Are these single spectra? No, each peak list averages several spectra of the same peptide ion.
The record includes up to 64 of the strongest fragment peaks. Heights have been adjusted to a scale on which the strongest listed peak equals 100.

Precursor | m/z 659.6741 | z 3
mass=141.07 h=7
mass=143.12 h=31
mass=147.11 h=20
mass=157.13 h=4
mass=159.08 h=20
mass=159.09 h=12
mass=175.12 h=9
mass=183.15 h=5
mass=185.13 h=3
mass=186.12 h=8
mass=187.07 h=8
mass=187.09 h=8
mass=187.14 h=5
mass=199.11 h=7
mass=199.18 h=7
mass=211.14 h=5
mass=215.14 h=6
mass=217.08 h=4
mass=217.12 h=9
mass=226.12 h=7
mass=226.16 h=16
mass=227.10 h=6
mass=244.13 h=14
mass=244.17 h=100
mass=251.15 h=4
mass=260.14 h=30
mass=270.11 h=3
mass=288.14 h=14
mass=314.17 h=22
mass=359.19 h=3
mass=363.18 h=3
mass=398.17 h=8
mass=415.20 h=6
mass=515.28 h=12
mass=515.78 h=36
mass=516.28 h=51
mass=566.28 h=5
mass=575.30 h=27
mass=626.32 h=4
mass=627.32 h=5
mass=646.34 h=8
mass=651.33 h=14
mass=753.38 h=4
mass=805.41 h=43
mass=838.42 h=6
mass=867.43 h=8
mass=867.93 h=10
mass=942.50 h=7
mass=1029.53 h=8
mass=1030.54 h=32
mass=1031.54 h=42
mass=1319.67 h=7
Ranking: {"ADGTKFGKTEGGAVWLDPK": 0.99}
Mods: none
Elemental formula: C89H137N23O28
Theoretical neutral mass: 1976.0003 Da
Bond coverage: 8 of 18
From protein: Tyrosine--tRNA ligase (tyrS, P0AGJ9)
Residues: 231-249
Organism: Escherichia coli
Peak assignments:
y1 147.11
a2 159.08
imm. W 159.09
b2 187.07
y2-H2O 226.16
y2 244.17
y3 359.19
internal-WLD 415.20
b12-H2O++ 566.28
b14-H2O++ 651.33
b15++ 753.38
b8 805.41
b17++ 867.43
b17++ M+1 867.93
y9 942.50
b14 1319.67

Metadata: Taxonomy: Escherichia coli. The technique used to fragment the peptides was HCD.